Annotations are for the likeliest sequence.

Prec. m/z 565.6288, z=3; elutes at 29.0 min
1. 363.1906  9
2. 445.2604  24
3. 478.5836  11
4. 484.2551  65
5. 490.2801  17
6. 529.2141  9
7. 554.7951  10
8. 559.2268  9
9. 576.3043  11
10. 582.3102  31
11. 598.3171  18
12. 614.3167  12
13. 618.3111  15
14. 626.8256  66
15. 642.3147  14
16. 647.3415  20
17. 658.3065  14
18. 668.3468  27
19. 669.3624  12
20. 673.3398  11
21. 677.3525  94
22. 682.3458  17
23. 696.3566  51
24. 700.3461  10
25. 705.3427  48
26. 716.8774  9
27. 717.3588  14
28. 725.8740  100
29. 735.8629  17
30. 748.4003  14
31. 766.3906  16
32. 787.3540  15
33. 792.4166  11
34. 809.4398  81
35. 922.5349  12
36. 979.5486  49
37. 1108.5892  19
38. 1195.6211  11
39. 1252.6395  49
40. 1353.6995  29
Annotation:
y4+ 445.2604
y14+++ 484.2551
y9++ 490.2801
y10++ 554.7951
y5+ 582.3102
y11++ 598.3171
y12-NH3++ 618.3111
y12++ 626.8256
y13-H2O++ 668.3468
y13++ 677.3525
y6+ 696.3566
y14-H2O++ 716.8774
y14-NH3++ 717.3588
y14++ 725.8740
y7-NH3+ 792.4166
y7+ 809.4398
y8+ 922.5349
y9+ 979.5486
y10+ 1108.5892
y11+ 1195.6211
y12+ 1252.6395
y13+ 1353.6995
Matches:
- IMPTGSEGILNHGNVR (very high)
Modifications: none | Calculated monoisotopic mass: 1693.8570 Da | Precursor mass error: +4.5 ppm | Matched intensity: 75% | Cleavages seen: 11 of 15 | Protein match: 1-acyl-sn-glycerol-3-phosphate acyltransferase LPAT1, chloroplastic (LPAT1, Q8GXU8) | Protein positions: 312-327 | Organism: Arabidopsis thaliana

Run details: The analysed material came from Arabidopsis thaliana. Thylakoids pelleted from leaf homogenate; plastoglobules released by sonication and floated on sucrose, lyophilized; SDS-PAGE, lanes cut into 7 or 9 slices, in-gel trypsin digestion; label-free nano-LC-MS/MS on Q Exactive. Sample details: strain: Col-0; time: 2.5 weeks growth; medium: soil, 16 hour photoperiod. Enzyme used for proteolysis: trypsin. The spectra were recorded on Q Exactive.